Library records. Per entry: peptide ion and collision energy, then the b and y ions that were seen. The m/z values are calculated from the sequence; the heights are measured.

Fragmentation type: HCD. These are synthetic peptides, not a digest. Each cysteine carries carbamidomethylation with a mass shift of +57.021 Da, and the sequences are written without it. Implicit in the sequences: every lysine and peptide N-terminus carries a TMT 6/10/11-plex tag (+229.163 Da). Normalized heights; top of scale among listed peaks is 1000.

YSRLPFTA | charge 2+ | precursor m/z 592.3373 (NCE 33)
191.103 : 714 y2
375.229 : 286 b4^2
393.234 : 262 b1
423.755 : 167 b5^2
435.224 : 476 y4
480.266 : 95 b2
497.290 : 524 b6^2
547.813 : 1000 b7^2
548.308 : 643 y5
636.367 : 262 b3
704.409 : 262 y6
749.451 : 119 b4
791.441 : 357 y7
993.572 : 167 b6

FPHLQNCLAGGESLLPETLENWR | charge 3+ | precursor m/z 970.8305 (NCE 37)
175.119 : 140 y1
306.179 : 270 b3^2
361.198 : 70 y2
362.721 : 120 b4^2
377.239 : 370 b1
426.750 : 340 b5^2
474.291 : 80 b2
475.241 : 190 y3
483.772 : 370 b6^2
522.759 : 60 y8^2
563.787 : 670 b7^2
604.284 : 70 y4
611.350 : 540 b3
620.329 : 250 b8^2
655.847 : 260 b9^2
684.358 : 110 b10^2
712.869 : 90 b11^2
717.368 : 70 y5
724.434 : 310 b4
777.390 : 120 b12^2
818.416 : 260 y6
820.906 : 80 b13^2
852.493 : 150 b5
947.458 : 90 y7
966.536 : 90 b6
1044.511 : 1000 y8
1126.567 : 40 b7
1157.595 : 190 y9
1239.651 : 30 b8
1270.679 : 60 y10
1310.688 : 30 b9
1357.711 : 80 y11
1367.709 : 10 b10
1486.754 : 20 y12
1543.775 : 30 y13
1600.797 : 90 y14
1671.834 : 50 y15
1784.918 : 10 y16

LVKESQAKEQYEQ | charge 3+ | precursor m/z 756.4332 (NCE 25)
343.254 : 259 b1
400.294 : 148 b3^2
439.182 : 148 y3
442.323 : 111 b2
464.815 : 1000 b4^2
508.331 : 370 b5^2
572.361 : 444 b6^2
607.879 : 370 b7^2
786.508 : 370 b8^2
851.029 : 370 b9^2
913.488 : 185 y11^2
915.059 : 333 b10^2
963.023 : 296 y12^2
996.590 : 222 b11^2
1053.541 : 148 y6
1124.578 : 111 y7
1339.669 : 148 y9

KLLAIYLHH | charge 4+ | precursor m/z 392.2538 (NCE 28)
136.078 : 140 y3^3
156.077 : 130 y1
285.145 : 40 y4^2
293.136 : 60 y2
294.218 : 20 b1^2
350.760 : 150 b2^2
406.220 : 90 y3
407.302 : 470 b3^2
442.820 : 1000 b4^2
499.362 : 260 b5^2
569.283 : 170 y4
580.894 : 40 b6^2
682.367 : 20 y5
884.633 : 10 b4